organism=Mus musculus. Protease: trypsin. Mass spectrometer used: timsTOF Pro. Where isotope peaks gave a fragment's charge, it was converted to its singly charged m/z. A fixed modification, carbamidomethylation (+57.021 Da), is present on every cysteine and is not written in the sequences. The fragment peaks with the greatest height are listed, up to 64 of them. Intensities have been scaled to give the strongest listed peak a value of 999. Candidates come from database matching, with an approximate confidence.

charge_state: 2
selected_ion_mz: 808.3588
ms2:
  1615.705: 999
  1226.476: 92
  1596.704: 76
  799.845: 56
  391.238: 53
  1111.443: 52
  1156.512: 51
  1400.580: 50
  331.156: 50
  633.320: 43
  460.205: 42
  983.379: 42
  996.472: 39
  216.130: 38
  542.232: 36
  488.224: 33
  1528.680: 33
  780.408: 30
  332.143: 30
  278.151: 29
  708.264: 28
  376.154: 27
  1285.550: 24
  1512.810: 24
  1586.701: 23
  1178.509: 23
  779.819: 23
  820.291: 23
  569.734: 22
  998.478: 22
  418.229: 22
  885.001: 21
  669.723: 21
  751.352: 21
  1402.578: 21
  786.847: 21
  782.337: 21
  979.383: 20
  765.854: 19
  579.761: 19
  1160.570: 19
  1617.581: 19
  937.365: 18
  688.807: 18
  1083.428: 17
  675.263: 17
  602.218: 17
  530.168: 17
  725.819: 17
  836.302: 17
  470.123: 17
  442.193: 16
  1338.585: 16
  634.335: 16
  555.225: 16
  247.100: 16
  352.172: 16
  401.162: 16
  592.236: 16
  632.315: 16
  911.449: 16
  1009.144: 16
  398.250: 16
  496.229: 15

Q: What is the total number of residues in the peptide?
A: Residues: 13.

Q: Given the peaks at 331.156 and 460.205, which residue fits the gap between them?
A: Observed 129.049, residue mass 129.043, matched to glutamate (E).

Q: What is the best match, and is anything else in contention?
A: SKDECSEFQNLMK (99%)

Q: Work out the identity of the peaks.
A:
  216.130 b2
  278.151 y2
  331.156 b3
  391.238 y3
  442.193 b4-H2O
  460.205 b4
  602.218 b5-H2O
  780.408 y6
  799.845 precursor-NH3++
  836.302 b7
  983.379 b8
  996.472 y8
  1111.443 b9
  1156.512 y9
  1285.550 y10
  1338.585 b11
  1400.580 y11
  1528.680 y12
  1615.705 precursor

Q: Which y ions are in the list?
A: y2, y3, y6, y8, y9, y10, y11 and y12.

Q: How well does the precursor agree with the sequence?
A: Taking 808.3582 as the calculated m/z, the error equals +0.8 ppm.

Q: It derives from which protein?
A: Serine peptidase inhibitor, Kazal type 5 (Spink5, Q148R4), residues 862 to 874.